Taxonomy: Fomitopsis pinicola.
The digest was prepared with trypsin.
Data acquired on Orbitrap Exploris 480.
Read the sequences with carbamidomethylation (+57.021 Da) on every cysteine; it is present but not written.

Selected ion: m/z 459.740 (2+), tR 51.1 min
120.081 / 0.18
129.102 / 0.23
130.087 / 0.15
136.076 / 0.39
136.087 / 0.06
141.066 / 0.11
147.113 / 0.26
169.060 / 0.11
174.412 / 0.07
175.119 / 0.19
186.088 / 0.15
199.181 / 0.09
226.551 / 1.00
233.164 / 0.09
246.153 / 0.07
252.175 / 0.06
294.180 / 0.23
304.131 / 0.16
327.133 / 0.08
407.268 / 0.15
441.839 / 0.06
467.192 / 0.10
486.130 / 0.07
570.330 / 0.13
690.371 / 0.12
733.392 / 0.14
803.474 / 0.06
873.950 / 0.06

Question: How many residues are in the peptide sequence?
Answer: It contains 7 residues.

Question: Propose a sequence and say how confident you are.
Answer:
1. ANYYLFK, probability 0.99

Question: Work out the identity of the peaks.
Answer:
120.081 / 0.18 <F immonium>
129.102 / 0.23 <y1-H2O>
130.087 / 0.15 <y1-NH3>
136.076 / 0.39 <Y immonium>
136.087 / 0.06 <?>
141.066 / 0.11 <?>
147.113 / 0.26 <y1>
169.060 / 0.11 <b2-NH3>
174.412 / 0.07 <?>
175.119 / 0.19 <?>
186.088 / 0.15 <b2>
199.181 / 0.09 <?>
226.551 / 1.00 <?>
233.164 / 0.09 <?>
246.153 / 0.07 <?>
252.175 / 0.06 <?>
294.180 / 0.23 <y2>
304.131 / 0.16 <?>
327.133 / 0.08 <internal-YY>
407.268 / 0.15 <y3>
441.839 / 0.06 <?>
467.192 / 0.10 <?>
486.130 / 0.07 <?>
570.330 / 0.13 <y4>
690.371 / 0.12 <?>
733.392 / 0.14 <y5>
803.474 / 0.06 <?>
873.950 / 0.06 <?>

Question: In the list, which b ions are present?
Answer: b2.

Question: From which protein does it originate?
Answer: Eukaryotic translation initiation factor 4E (DAEQUDRAFT_807421, A0A165UNQ4, Daedalea quercina), residues 139 to 145; the same sequence is also encoded elsewhere (other genes: 1).

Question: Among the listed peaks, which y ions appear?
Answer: y1, y2, y3, y4 and y5.